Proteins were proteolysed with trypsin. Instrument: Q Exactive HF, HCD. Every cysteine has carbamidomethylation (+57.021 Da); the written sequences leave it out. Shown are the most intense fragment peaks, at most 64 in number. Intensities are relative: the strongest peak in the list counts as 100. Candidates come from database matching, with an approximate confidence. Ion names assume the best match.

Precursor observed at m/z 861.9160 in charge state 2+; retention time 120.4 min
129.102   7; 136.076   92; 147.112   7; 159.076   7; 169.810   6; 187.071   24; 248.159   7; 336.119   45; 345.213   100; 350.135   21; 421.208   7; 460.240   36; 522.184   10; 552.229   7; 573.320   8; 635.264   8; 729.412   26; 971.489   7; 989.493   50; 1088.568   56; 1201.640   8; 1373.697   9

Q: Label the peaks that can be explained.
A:
- 147.112: y1
- 248.159: y2
- 345.213: y3
- 460.240: y4
- 573.320: y5
- 729.412: y7
- 989.493: y9
- 1088.568: y10
- 1201.640: y11
- 1373.697: y13
- 187.071: b2
- 350.135: b3
- 522.184: b5
- 635.264: b6
- 129.102: y1-H2O
- 971.489: y9-H2O
- 159.076: a2
- 336.119: YGD internal
- 136.076: immonium Y

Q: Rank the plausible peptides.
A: {"GEYGDLVEMGVLDPTK": "high"}

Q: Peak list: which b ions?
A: b2, b3, b5 and b6.

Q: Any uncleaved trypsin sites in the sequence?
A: No.

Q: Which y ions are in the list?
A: y1, y2, y3, y4, y5, y7, y9, y10, y11 and y13.

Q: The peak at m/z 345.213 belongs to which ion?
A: At m/z 345.213: y3, corresponding to the last 3 residues (PTK), charge 1+.